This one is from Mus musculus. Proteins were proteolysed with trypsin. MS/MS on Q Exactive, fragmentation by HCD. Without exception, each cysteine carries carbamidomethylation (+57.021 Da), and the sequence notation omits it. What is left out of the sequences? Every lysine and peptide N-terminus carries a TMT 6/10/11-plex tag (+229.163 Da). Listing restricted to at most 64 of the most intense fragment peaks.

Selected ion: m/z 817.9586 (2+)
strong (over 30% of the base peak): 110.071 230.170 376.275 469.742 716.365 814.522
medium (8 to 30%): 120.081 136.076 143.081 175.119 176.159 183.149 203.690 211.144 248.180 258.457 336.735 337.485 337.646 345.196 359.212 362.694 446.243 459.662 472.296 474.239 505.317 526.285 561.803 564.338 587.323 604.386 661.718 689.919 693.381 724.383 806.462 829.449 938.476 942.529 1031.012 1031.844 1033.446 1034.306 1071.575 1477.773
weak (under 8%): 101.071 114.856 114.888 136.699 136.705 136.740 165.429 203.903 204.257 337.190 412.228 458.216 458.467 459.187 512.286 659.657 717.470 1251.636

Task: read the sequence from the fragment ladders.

Precursor (2+) at m/z 817.9586: neutral mass 1633.903 Da.

The y series goes from the C-terminus, and its starting value is water plus a proton (19.018):
y1 376.275: +357.257 = K(+229.16)
y3 564.338: +188.063 = possibly G + M, or S + T
y4 693.381: +129.043 = E
y5 806.462: +113.081 = L/I
Beyond the last y ion, up to the whole peptide (MH+): 828.45 = residues not identified by this step

The b series is read from the N-terminus and starts from a proton (1.007):
b1 345.196: +344.189 = D with the terminal +229.16
b2 474.239: +129.043 = E
b3 587.323: +113.084 = L/I
b4 716.365: +129.042 = E
b5 829.449: +113.084 = L/I
b6 942.529: +113.080 = L/I
b7 1071.575: +129.046 = E
Taking water and the last b ion from MH+ leaves 545.32 = residues not identified by this step

Putting the steps together: DELELLE<188.063>K. This is not a full sequence. I and L are not distinguished.

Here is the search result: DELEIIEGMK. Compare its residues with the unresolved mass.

188.063 Da is GM, whose residues add up to 188.062.
The peptide's calculated mass is 1633.900 Da.

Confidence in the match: 99%
Peaks accounted for:
230.170,whole tag
345.196,b1
376.275,y1
446.243,a2
474.239,b2
564.338,y3
587.323,b3
693.381,y4
716.365,b4
806.462,y5
829.449,b5
942.529,b6
1071.575,b7